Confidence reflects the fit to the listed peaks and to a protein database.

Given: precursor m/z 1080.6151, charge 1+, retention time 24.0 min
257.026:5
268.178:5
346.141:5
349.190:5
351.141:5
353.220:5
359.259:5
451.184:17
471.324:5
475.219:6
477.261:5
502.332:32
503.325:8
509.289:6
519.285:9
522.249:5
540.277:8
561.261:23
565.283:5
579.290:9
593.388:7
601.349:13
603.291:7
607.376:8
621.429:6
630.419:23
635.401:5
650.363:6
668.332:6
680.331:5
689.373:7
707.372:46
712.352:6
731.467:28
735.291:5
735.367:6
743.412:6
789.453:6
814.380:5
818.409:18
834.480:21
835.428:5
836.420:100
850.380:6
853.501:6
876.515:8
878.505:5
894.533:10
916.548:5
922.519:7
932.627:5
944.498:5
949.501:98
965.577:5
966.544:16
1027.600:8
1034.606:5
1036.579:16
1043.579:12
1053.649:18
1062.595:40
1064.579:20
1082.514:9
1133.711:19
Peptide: DAYTKKELI (confident, 99%)
Modifications: none
Formula: C49H81N11O16
Monoisotopic mass: 1079.5863 Da
Explained intensity: 55%
Bond coverage: 8 of 8
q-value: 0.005
Protein match: Talin-1 (TLN1, Q9Y490)
Organism: Homo sapiens
Precursor neutral mass: 1079.608 Da
Assignments: 451.184 b4, 502.332 y4, 561.261 b5-18, 579.290 b5, 630.419 y5, 689.373 b6-18, 707.372 b6, 731.467 y6, 818.409 b7-18, 836.420 b7, 876.515 y7-18, 894.533 y7, 949.501 b8, 965.577 y8, 1062.595 p-18

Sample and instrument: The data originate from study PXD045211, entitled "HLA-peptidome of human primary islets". The origin of the sample is Homo sapiens. The study asks how interferon-alpha changes the HLA class I peptide repertoire presented by pancreatic beta cells, relevant to type 1 diabetes. This dataset holds the validation arm: HLA-I-bound peptides eluted from untreated primary human islet preparations from two non-diabetic donors, each injected twice. Sample conditions: material: pancreatic islets; clinical group: non-diabetic donor; treatment: none (untreated); extract: HLA class I-bound peptides (W6/32 immunoprecipitation). The peptides were measured without protease digestion. Note that the instrument was timsTOF SCP.